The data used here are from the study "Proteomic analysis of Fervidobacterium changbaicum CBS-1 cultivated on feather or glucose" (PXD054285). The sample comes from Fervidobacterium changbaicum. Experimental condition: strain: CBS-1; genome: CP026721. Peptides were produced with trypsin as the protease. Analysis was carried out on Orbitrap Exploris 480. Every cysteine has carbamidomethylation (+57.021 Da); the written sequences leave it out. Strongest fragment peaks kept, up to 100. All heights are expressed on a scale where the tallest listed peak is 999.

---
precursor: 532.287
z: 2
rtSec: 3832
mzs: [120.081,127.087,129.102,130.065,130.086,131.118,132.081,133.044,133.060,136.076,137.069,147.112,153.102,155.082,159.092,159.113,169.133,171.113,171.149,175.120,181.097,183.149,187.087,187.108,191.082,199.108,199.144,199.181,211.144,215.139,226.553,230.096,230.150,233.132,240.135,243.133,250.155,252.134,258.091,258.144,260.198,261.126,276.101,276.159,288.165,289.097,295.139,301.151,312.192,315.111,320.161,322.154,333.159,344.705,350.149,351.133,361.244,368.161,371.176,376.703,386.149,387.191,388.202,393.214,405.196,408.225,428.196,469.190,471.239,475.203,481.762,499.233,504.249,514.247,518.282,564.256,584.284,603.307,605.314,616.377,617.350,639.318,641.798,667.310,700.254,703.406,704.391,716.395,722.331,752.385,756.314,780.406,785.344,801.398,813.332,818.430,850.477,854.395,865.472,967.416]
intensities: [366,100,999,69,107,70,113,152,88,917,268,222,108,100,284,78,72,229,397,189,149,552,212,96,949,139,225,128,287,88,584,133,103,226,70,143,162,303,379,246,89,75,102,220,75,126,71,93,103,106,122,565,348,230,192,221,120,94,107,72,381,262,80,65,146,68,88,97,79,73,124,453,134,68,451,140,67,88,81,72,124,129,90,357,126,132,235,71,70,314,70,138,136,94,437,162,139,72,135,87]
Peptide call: TPIFEDTKL
ID confidence: strong, 85%
Lower-ranked matches: another sequence or form (very weak, 15%)
Mods: none
Monoisotopic mass: 1062.5597 Da
Explained intensity: 10%
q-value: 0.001
Protein match: Histidine--tRNA ligase (hisS, A0ABX5QSQ8)
Organism: Fervidobacterium changbaicum
Observed mass: 1062.559 Da
Cleavage: one end was not made by the enzyme
Residues whose order the peaks leave open: E5-D6, K8-L9
Annotation: 260.198 (y2); 361.244 (y3); 605.314 (y5); 752.385 (y6); 865.472 (y7); 481.762 (y8^2); 199.108 (b2); 312.192 (b3); 181.097 (b2-18); 171.113 (a2); 120.081 (immonium F)